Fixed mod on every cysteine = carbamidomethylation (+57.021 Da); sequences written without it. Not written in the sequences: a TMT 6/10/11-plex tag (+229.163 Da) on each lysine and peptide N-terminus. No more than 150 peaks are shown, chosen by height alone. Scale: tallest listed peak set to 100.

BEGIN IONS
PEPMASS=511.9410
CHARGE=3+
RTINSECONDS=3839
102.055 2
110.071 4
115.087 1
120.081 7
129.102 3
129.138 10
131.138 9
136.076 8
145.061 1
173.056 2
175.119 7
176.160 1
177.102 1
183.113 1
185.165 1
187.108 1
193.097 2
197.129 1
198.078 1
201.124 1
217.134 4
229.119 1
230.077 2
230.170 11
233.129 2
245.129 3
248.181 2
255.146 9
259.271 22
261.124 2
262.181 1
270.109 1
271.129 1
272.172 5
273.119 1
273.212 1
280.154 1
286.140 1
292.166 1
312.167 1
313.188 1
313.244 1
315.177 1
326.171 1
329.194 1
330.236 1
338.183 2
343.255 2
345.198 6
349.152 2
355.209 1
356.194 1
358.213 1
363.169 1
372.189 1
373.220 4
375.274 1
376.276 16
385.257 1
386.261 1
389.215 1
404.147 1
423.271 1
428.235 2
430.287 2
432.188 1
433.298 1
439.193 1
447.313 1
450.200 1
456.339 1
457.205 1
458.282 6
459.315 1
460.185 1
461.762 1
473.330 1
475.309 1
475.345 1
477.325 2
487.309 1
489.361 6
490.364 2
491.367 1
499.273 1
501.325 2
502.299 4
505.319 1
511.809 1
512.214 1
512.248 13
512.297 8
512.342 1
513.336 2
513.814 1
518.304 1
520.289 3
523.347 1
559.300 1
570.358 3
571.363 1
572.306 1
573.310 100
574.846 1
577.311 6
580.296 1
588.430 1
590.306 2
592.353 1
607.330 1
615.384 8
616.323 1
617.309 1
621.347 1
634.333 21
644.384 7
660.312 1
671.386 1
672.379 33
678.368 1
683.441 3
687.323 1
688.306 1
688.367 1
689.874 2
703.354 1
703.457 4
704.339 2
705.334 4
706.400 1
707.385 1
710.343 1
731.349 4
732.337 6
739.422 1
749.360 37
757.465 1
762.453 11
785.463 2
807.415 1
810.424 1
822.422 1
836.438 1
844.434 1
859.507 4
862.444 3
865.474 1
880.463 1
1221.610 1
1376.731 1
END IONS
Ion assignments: 175.119 is y1+ +R | 272.172 is y2+ +P | 373.220 is y3+ +T | 520.289 is y4+ +F | 577.311 is y5+ +G | 634.333 is y6+ +G | 749.360 is y7+ +N(+0.98) | 862.444 is y8+ +I | 345.198 is b1+ +D | 458.282 is b2+ +I | 573.310 is b3+ +N(+0.98) | 672.379 is b4+ +V | 785.463 is b5+ +I | 255.146 is y2-NH3+ | 355.209 is y3-H2O+ | 356.194 is y3-NH3+ | 559.300 is y5-H2O+ | 280.154 is y5-H2O++ | 616.323 is y6-H2O+ | 617.309 is y6-NH3+ | 731.349 is y7-H2O+ | 732.337 is y7-NH3+ | 844.434 is y8-H2O+ | 430.287 is a2+ | 644.384 is a4+ | 757.465 is a5+ | 145.061 is internal N(+0.98)G-CO | 173.056 is internal N(+0.98)G | 201.124 is internal IN(+0.98)-CO | 229.119 is internal IN(+0.98) | 230.077 is internal N(+0.98)GG | 286.140 is internal IN(+0.98)G | 363.169 is internal GGFT | 120.081 is immonium F | 230.170 is cleaved tag | 129.138 is reporter ion | 131.138 is reporter ion
Candidate: DIN(+0.98)VIN(+0.98)GGFTPR
ID confidence: 99%
Calculated monoisotopic mass: 1532.8038 Da; Share of listed intensity explained: 59%; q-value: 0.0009; Species: Bacillus subtilis; Order not fixed by the main ion series: none

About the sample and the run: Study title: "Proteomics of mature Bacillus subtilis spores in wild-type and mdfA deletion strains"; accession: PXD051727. Material from Bacillus subtilis PY79 was analysed. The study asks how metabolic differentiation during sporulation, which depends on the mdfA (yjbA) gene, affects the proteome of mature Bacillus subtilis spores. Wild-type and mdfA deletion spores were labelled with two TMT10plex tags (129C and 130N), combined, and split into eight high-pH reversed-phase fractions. Digestion was done with trypsin. Instrument | Orbitrap Fusion.